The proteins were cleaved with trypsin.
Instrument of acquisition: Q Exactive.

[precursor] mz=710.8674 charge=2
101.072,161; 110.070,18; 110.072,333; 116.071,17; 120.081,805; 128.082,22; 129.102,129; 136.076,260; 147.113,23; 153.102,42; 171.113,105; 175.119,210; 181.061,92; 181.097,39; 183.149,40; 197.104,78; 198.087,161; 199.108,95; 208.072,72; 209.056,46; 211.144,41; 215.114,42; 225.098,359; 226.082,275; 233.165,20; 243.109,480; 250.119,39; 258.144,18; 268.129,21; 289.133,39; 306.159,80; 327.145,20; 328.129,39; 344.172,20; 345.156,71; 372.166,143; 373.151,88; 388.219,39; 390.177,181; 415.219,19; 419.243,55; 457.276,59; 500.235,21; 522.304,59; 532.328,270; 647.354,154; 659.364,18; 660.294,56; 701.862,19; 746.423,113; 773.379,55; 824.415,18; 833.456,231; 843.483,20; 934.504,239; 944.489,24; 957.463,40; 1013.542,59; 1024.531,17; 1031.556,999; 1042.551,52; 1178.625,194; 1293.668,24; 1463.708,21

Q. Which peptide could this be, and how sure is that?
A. QNFPTSVDLIMR
Assignment confidence: 0.99

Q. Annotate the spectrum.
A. a1 (101.072), immonium F (120.081), internal-PT-CO (171.113), y1 (175.119), internal-PT-H2O (181.097), internal-PT (199.108), a2 (215.114), b2-H2O (225.098), b2-NH3 (226.082), b2 (243.109), y2-NH3 (289.133), y2 (306.159), b3-H2O (372.166), b3-NH3 (373.151), b3 (390.177), internal-SVDL (415.219), y3 (419.243), internal-PTSVD (500.235), y4 (532.328), y5 (647.354), p-H2O++ (701.862), y6 (746.423), y7 (833.456), y8 (934.504), y9-H2O (1013.542), y9 (1031.556), y10 (1178.625)

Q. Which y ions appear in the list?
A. y1, y2, y3, y4, y5, y6, y7, y8, y9 and y10.

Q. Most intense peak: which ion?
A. The signal at m/z 1031.556 is annotated y9: the last 9 residues (PTSVDLIMR), charge 1+.

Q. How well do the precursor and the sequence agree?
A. The theoretical value, m/z 710.8663, yields a relative error of +1.6 ppm.

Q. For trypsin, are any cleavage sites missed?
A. No, none.